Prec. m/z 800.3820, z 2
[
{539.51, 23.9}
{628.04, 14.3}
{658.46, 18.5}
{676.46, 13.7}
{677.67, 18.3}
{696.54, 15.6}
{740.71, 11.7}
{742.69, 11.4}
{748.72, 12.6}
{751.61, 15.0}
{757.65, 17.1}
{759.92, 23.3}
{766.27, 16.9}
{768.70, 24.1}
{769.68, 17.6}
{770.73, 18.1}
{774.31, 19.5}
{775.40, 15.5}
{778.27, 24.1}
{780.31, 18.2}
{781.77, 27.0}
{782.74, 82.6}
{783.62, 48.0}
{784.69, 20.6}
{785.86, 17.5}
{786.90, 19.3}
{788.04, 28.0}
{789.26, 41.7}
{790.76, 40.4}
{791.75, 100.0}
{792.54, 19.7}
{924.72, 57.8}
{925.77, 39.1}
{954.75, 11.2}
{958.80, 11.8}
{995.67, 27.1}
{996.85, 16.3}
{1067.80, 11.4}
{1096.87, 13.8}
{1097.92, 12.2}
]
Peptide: ASEDTTAGSQISSFAK, highly likely, 90%
Chemical formula: C66H106N18O28; Calculated monoisotopic mass: 1598.7424 Da; Matched intensity: 31%; Bond coverage: 4 of 15; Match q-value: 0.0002; From protein: Uncharacterized protein (SELMODRAFT_101765, D8RU89); Location: 299-314; Protein's organism: Selaginella moellendorffii; Order taken from the database: A1-T5, G8-I11, S12-K16
Identified fragments: 791.75 = parent-H2O++; 924.72 = y9; 925.77 = y9 isotope; 995.67 = y10; 539.51 = y5; 658.46 = b7-H2O; 996.85 = y10 isotope; 1096.87 = y11; 676.46 = b7

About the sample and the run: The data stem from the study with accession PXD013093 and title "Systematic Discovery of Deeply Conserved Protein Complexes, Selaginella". organism=Selaginella moellendorffii. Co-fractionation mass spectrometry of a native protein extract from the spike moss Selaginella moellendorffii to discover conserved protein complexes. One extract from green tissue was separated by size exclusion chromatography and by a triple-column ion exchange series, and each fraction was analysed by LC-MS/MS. For digestion, trypsin was used. The instrument in this experiment was Orbitrap Fusion Lumos. Low-resolution MS/MS; allow 0.5 m/z on fragment masses.